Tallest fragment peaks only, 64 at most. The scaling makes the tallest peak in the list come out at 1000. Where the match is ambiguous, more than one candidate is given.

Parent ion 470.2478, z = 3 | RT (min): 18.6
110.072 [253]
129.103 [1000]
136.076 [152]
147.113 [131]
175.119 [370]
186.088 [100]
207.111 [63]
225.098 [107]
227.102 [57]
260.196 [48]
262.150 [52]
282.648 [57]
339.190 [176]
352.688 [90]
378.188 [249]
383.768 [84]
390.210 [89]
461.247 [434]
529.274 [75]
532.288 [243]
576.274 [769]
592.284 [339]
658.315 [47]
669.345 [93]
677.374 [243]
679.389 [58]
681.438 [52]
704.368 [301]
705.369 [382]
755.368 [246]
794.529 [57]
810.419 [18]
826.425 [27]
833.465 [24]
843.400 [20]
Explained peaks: Y immonium (136.076) | y1 (175.119) | a2 (207.111) | y2 (262.150) | y6^2 (352.688) | y3 (390.210) | y4 (461.247) | y5 (576.274) | b5 (592.284) | y11^2 (669.345) | a6 (677.374) | y6 (704.368) | b6 (705.369) | b7 (833.465)
Proposed peptides:
1) AYRNSIKDAQSR: 99%
Mass error: -0.2 ppm; Explained intensity: 52%; Backbone bonds with an ion: 8 of 11; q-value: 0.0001; Species: Mus musculus; Observed mass: 1407.722 Da; Residues whose order the peaks leave open: Y2-S5

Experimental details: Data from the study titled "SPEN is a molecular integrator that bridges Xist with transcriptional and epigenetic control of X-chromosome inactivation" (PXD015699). Source species: Mus musculus. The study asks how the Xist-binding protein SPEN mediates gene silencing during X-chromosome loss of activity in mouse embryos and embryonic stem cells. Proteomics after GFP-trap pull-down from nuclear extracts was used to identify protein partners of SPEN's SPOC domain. Recorded for this sample: material: nuclear extract; extract: GFP-trap immunoprecipitate. Proteins were digested with trypsin. Spectra from Q Exactive HF-X, fragmentation method HCD.